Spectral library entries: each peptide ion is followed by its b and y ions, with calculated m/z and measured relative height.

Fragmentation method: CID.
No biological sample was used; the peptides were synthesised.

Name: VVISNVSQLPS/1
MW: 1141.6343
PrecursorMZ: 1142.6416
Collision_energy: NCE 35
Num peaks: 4
612.372 3 b6+
827.462 14 b8+
940.546 100 b9+
1037.599 4 b10+

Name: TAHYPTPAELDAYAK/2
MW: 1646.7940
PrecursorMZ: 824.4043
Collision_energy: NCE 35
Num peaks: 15
310.151 11 b3+
452.250 2 y4+
473.214 18 b4+
669.832 4 y12++
671.315 2 b6+
680.361 1 y6+
738.362 32 y13++
968.447 1 b9+
977.494 7 y9+
1078.542 2 y10+
1175.594 100 y11+
1196.558 3 b11+
1338.658 18 y12+
1430.659 2 b13+
1501.696 2 b14+

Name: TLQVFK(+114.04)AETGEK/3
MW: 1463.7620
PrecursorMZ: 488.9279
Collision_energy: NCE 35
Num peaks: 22
215.139 21 b2+
276.155 1 y2+
333.177 55 y3+
343.198 8 b3+
416.240 6 b6++
434.225 12 y4+
438.725 24 y7++
442.266 11 b4+
451.758 10 b7++
512.259 16 y8++
516.280 2 b8++
561.793 20 y9++
563.267 11 y5+
566.803 2 b9++
589.334 7 b5+
595.314 2 b10++
625.822 100 y10++
634.304 19 y6+
659.836 5 b11++
682.364 7 y11++
831.472 1 b6+
876.442 1 y7+

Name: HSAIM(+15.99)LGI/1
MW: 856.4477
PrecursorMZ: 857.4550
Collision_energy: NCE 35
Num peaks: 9
296.135 8 b3+
409.219 38 b4+
449.243 9 y4+
556.255 53 b5+
562.327 6 y5+
633.364 6 y6+
669.339 100 b6+
720.396 6 y7+
726.360 58 b7+

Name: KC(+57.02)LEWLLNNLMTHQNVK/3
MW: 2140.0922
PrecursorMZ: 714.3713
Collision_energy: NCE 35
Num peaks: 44
246.181 1 y2+
289.133 2 b2+
313.174 3 y5++
359.173 2 b5++
360.224 4 y3+
363.698 3 y6++
402.217 2 b3+
415.715 2 b6++
429.219 5 y7++
472.257 4 b7++
485.761 3 y8++
488.283 6 y4+
529.279 3 b8++
531.260 6 b4+
542.782 6 y9++
586.300 15 b9++
599.803 16 y10++
625.342 14 y5+
642.842 19 b10++
656.346 9 y11++
708.362 6 b11++
717.339 2 b5+
726.389 22 y6+
758.886 4 b12++
805.927 12 y13++
827.416 8 b13++
830.423 12 b6+
857.430 33 y7+
870.448 17 y14++
891.445 9 b14++
926.991 30 y15++
943.507 11 b7+
948.466 11 b15++
970.514 10 y8+
998.001 35 b16++
1007.006 100 y16++
1057.550 4 b8+
1084.557 6 y9+
1171.593 4 b9+
1198.600 5 y10+
1284.677 2 b10+
1311.684 2 y11+
1415.717 2 b11+
1516.765 1 b12+

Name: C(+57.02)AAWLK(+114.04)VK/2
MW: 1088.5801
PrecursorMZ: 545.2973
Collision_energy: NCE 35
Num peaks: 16
232.075 34 b2+
246.181 13 y2+
303.112 86 b3+
394.245 7 y5++
429.763 6 y6++
465.282 2 y7++
472.245 17 b7++
488.319 95 y3+
489.191 43 b4+
601.403 100 y4+
602.276 44 b5+
787.482 88 y5+
844.413 13 b6+
858.520 100 y6+
929.557 3 y7+
943.482 20 b7+

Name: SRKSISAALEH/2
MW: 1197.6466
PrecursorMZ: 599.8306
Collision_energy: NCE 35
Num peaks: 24
244.140 2 b2+
285.119 7 y2+
365.714 1 b7++
372.235 3 b3+
398.203 7 y3+
401.233 6 b8++
414.217 4 y8++
457.775 2 b9++
459.267 2 b4+
469.241 8 y4+
478.264 4 y9++
522.296 23 b10++
540.278 6 y5+
556.315 7 y10++
572.352 14 b5+
627.310 5 y6+
659.383 4 b6+
730.421 7 b7+
740.394 4 y7+
801.458 21 b8+
827.426 5 y8+
914.542 37 b9+
955.521 5 y9+
1043.584 100 b10+

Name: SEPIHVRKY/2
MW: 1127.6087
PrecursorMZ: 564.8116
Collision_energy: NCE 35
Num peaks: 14
217.082 2 b2+
310.176 2 y2+
314.135 1 b3+
351.706 14 y5++
408.248 1 y6++
456.774 100 y7++
466.277 6 y3+
474.275 7 b8++
521.296 3 y8++
663.346 2 b6+
702.405 20 y5+
815.489 2 y6+
819.447 2 b7+
912.541 10 y7+

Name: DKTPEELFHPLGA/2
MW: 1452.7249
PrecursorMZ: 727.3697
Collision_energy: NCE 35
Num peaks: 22
244.129 12 b2+
345.177 18 b3+
357.213 20 y4+
494.272 9 y5+
549.267 1 b9++
555.285 5 y10++
571.272 2 b5+
597.793 3 b10++
605.809 15 y11++
641.341 11 y6+
654.335 23 b11++
669.856 14 y12++
682.846 13 b12++
700.315 6 b6+
754.425 12 y7+
813.399 6 b7+
883.467 6 y8+
960.467 12 b8+
1012.510 3 y9+
1097.526 31 b9+
1109.563 100 y10+
1210.610 27 y11+

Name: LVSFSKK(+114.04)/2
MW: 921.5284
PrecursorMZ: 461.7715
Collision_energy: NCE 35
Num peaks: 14
213.160 26 b2+
261.156 23 y1+
300.192 5 b3+
331.697 3 b6++
355.695 4 y5++
389.251 6 y2+
405.229 9 y6++
447.260 8 b4+
476.283 8 y3+
534.292 4 b5+
623.351 8 y4+
662.387 12 b6+
710.383 100 y5+
809.452 3 y6+

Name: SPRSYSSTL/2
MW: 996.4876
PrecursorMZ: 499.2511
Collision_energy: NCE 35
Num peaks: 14
233.150 39 y2+
320.182 10 y3+
339.664 4 b6++
341.193 12 b3+
407.214 41 y4+
428.225 4 b4+
433.704 100 b8++
455.735 4 y8++
591.289 31 b5+
657.309 8 y6+
678.321 39 b6+
765.353 65 b7+
813.410 2 y7+
866.400 82 b8+

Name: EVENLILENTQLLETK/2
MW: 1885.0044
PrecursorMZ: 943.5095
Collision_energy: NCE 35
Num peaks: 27
377.203 23 y3+
472.204 4 b4+
490.287 24 y4+
538.285 1 y9++
585.288 27 b5+
594.827 2 y10++
603.371 22 y5+
651.369 1 y11++
698.372 34 b6+
731.430 14 y6+
764.933 3 y13++
811.456 25 b7+
829.454 11 y14++
832.477 14 y7+
878.988 5 y15++
1054.542 7 b9+
1075.563 62 y9+
1155.589 11 b10+
1188.647 100 y10+
1283.648 14 b11+
1301.731 36 y11+
1396.732 17 b12+
1414.815 4 y12+
1509.816 29 b13+
1528.858 2 y13+
1638.859 15 b14+
1739.906 4 b15+

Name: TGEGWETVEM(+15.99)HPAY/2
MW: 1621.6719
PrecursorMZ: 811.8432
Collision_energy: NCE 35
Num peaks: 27
253.118 2 y2+
288.119 5 b3+
345.140 5 b4+
350.171 11 y3+
482.216 2 y8++
487.230 10 y4+
531.220 13 b5+
546.737 4 y9++
634.265 25 y5+
637.261 5 b11++
639.777 10 y10++
660.262 33 b6+
668.287 9 y11++
685.788 5 b12++
721.306 33 b13++
732.809 9 y12++
761.310 34 b7+
763.308 100 y6+
860.378 21 b8+
862.376 36 y7+
963.424 89 y8+
989.421 10 b9+
1092.467 74 y9+
1136.456 6 b10+
1273.515 21 b11+
1278.546 12 y10+
1335.567 19 y11+